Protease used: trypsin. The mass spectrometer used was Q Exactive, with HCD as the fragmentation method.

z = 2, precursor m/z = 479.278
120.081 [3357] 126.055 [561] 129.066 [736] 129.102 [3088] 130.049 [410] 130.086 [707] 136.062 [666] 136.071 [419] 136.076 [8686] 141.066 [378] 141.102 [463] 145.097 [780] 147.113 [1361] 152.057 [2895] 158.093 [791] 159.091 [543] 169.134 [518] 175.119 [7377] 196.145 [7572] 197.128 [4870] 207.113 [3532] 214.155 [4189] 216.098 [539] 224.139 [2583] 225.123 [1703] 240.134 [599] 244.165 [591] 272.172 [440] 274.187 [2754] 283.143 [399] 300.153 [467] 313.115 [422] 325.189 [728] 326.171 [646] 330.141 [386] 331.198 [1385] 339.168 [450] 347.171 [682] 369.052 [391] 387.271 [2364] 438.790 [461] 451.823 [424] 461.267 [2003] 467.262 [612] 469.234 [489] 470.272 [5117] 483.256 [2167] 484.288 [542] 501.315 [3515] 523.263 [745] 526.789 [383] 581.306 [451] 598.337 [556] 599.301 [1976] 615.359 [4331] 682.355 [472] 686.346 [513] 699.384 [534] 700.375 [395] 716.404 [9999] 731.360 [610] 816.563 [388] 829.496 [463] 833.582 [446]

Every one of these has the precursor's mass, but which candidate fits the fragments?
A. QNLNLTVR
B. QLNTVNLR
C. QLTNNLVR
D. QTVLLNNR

C. b and y ions that find a matching peak: 3 for A, 4 for B, 7 for C and 2 for D.

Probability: 99%
Identified fragments: 175.119 -> y1, 274.187 -> y2, 387.271 -> y3, 501.315 -> y4, 615.359 -> y5, 716.404 -> y6, 829.496 -> y7, 158.093 -> y1-17, 484.288 -> y4-17, 598.337 -> y5-17, 699.384 -> y6-17, 224.139 -> b2-18, 225.123 -> b2-17, 325.189 -> b3-18, 326.171 -> b3-17, 214.155 -> a2, 470.272 -> parent-18^2+, 216.098 -> TN internal, 330.141 -> TNN internal